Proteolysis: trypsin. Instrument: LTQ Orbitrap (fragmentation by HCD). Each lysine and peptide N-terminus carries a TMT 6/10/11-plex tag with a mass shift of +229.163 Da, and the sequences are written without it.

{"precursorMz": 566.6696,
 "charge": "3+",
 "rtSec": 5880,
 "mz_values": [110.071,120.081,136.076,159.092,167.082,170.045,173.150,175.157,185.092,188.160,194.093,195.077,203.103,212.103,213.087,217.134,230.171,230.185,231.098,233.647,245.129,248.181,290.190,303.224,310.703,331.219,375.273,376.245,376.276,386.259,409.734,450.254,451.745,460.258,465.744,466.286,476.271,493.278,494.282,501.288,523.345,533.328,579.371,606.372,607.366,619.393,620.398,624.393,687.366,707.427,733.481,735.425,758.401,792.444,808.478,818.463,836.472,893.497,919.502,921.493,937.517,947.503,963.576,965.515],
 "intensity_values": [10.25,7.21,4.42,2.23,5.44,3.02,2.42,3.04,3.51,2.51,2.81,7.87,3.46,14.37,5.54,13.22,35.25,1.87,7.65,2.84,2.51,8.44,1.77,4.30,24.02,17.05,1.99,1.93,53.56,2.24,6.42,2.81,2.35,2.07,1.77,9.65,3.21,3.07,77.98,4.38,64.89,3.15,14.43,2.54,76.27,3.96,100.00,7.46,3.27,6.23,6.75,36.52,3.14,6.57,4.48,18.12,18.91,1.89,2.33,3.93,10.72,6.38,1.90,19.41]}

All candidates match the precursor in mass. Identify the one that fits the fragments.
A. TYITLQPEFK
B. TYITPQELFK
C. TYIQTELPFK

C, sequence TYIQTELPFK. How many b and y ions does each candidate match? 5 for A, 5 for B and 12 for C.

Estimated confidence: 0.99
Matched peaks: {"y(3)": 620.40, "b(2)": 494.28, "b(3)": 607.37, "y(2)": 523.35, "y(1)": 376.28, "b(4)": 735.43, "intact tag": 230.17, "y(3)^2+": 310.70, "b(6)": 965.52, "b(5)": 836.47, "b(5)-18": 818.46, "b(1)": 331.22, "a(3)": 579.37, "internal-PF-28": 217.13, "a(6)": 937.52, "a(2)": 466.29, "internal-TE": 231.10, "immonium F": 120.08, "y(4)": 733.48, "b(6)-18": 947.50, "a(4)": 707.43, "internal-TE-18": 213.09, "a(5)": 808.48, "immonium Y": 136.08, "a(1)": 303.22, "internal-TE-28": 203.10, "b(2)-18": 476.27, "internal-PF": 245.13, "y(6)": 963.58}